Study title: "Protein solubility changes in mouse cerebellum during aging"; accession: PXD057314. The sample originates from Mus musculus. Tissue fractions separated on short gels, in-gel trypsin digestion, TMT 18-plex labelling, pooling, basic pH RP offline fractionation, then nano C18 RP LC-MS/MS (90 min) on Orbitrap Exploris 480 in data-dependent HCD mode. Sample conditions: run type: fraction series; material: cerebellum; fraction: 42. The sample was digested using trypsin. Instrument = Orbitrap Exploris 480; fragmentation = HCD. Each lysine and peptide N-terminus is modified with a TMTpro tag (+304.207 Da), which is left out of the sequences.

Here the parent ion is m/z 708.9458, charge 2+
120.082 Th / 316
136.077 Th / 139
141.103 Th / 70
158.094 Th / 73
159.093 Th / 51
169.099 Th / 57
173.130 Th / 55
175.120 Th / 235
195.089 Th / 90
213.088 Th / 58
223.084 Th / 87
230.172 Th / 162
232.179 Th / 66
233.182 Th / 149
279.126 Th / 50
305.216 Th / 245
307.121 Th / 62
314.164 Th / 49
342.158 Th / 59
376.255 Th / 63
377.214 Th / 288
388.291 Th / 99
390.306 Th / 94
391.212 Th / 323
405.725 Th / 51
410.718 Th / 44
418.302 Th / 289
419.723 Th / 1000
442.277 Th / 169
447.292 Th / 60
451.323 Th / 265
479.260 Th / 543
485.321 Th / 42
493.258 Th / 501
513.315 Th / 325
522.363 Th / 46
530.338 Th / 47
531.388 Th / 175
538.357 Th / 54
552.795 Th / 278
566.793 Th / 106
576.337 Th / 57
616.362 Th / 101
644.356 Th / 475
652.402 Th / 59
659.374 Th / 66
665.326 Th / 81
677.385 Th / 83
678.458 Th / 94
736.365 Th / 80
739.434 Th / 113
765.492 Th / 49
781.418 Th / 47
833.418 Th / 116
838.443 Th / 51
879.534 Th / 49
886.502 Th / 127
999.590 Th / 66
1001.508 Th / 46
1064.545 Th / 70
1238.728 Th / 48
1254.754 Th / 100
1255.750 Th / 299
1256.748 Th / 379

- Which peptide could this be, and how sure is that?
  LIFSNSK
Confidence: 99%
Alternatives: none

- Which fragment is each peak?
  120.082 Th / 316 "imm F"
136.077 Th / 139 "?"
141.103 Th / 70 "?"
158.094 Th / 73 "?"
159.093 Th / 51 "?"
169.099 Th / 57 "?"
173.130 Th / 55 "?"
175.120 Th / 235 "?"
195.089 Th / 90 "?"
213.088 Th / 58 "?"
223.084 Th / 87 "?"
230.172 Th / 162 "?"
232.179 Th / 66 "?"
233.182 Th / 149 "?"
279.126 Th / 50 "?"
305.216 Th / 245 "cleaved tag"
307.121 Th / 62 "?"
314.164 Th / 49 "?"
342.158 Th / 59 "?"
376.255 Th / 63 "?"
377.214 Th / 288 "?"
388.291 Th / 99 "?"
390.306 Th / 94 "a1"
391.212 Th / 323 "?"
405.725 Th / 51 "?"
410.718 Th / 44 "?"
418.302 Th / 289 "b1"
419.723 Th / 1000 "?"
442.277 Th / 169 "?"
447.292 Th / 60 "?"
451.323 Th / 265 "y1"
479.260 Th / 543 "?"
485.321 Th / 42 "?"
493.258 Th / 501 "?"
513.315 Th / 325 "?"
522.363 Th / 46 "?"
530.338 Th / 47 "?"
531.388 Th / 175 "b2"
538.357 Th / 54 "y2"
552.795 Th / 278 "?"
566.793 Th / 106 "?"
576.337 Th / 57 "?"
616.362 Th / 101 "?"
644.356 Th / 475 "?"
652.402 Th / 59 "y3"
659.374 Th / 66 "?"
665.326 Th / 81 "?"
677.385 Th / 83 "?"
678.458 Th / 94 "b3"
736.365 Th / 80 "?"
739.434 Th / 113 "y4"
765.492 Th / 49 "b4"
781.418 Th / 47 "?"
833.418 Th / 116 "?"
838.443 Th / 51 "?"
879.534 Th / 49 "b5"
886.502 Th / 127 "y5"
999.590 Th / 66 "y6"
1001.508 Th / 46 "?"
1064.545 Th / 70 "?"
1238.728 Th / 48 "?"
1254.754 Th / 100 "?"
1255.750 Th / 299 "?"
1256.748 Th / 379 "?"

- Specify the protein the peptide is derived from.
  PH-interacting protein (Phip, F8VQ93), residues 1387 to 1393.

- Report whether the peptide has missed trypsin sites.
  There are none.

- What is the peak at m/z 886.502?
  At m/z 886.502: y5, corresponding to the last 5 residues (FSNSK), charge 1+.